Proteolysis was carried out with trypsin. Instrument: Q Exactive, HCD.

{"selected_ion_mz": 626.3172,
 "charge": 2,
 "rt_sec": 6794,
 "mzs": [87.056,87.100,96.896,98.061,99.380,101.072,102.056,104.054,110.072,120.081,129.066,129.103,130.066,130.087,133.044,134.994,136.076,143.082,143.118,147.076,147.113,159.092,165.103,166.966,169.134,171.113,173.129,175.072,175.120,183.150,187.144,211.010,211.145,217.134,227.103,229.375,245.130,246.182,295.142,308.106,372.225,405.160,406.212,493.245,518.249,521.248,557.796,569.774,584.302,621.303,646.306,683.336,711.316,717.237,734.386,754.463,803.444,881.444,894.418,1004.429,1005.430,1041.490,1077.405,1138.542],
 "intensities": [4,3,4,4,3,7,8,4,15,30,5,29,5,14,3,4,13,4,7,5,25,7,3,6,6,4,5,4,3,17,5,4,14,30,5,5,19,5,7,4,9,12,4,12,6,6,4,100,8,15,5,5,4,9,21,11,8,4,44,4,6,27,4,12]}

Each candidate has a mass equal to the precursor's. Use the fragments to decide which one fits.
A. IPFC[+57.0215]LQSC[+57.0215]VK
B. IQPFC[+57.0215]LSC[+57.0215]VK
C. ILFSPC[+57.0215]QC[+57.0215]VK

Choose A, IPFC[+57.0215]LQSC[+57.0215]VK. Totals of matched b and y ions: 13 for A, 7 for B and 5 for C.

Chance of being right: 0.99
Explained peaks: 147.113 (y1), 246.182 (y2), 406.212 (y3), 493.245 (y4), 621.303 (y5), 734.386 (y6), 894.418 (y7), 1041.490 (y8), 521.248 (y8++), 1138.542 (y9), 569.774 (y9++), 211.145 (b2), 518.249 (b4), 129.103 (y1-H2O), 130.087 (y1-NH3), 183.150 (a2), 217.134 (internal-PF-CO), 245.130 (internal-PF), 308.106 (internal-FC[+57.0215]), 405.160 (internal-PFC[+57.0215]), 646.306 (internal-PFC[+57.0215]LQ), 101.072 (Q immonium), 120.081 (F immonium), 133.044 (C(cam) immonium)